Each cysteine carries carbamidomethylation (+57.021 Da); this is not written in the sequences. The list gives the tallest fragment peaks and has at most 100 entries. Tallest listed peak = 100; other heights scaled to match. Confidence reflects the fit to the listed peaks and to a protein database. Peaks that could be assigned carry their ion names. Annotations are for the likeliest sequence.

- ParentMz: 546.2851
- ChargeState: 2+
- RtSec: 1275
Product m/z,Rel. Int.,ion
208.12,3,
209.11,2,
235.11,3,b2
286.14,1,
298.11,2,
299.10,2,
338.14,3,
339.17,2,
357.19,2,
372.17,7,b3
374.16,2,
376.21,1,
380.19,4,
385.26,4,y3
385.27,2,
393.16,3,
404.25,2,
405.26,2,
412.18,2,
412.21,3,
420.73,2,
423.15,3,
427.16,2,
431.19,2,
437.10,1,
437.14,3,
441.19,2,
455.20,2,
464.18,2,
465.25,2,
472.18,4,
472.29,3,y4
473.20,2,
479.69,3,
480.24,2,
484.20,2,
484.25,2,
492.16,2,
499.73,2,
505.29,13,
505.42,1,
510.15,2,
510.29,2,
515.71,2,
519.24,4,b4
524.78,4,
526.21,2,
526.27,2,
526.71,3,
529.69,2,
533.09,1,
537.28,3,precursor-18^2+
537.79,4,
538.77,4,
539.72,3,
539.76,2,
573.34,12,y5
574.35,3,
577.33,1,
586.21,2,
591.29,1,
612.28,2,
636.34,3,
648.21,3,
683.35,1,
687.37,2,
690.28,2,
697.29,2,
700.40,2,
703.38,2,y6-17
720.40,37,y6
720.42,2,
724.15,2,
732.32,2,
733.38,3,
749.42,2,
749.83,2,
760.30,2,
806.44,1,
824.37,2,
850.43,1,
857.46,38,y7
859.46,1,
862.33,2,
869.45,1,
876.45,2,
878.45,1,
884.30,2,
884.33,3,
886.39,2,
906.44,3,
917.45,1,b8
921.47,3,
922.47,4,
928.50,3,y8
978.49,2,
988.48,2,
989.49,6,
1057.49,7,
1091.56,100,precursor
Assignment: YAHFTSPIR, probability 99%
Mods: none; Molecular formula: C51H74N14O13; Monoisotopic mass: 1090.5560 Da; Error: -0.3 ppm; Bonds covered: 7 of 8; Source protein: Ribonuclease R (rnr, A0A0H3CAS2); Location: 567-575; Neutral mass: 1090.556 Da; Residues whose order the peaks leave open: P7-I8

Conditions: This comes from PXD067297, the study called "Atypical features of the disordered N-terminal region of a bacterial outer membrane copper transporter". The biological source of the sample is Caulobacter vibrioides NA1000. Conditions of this sample: strain: NA1000; medium: PYE. The protease used was trypsin. The mass spectrometer was timsTOF Pro.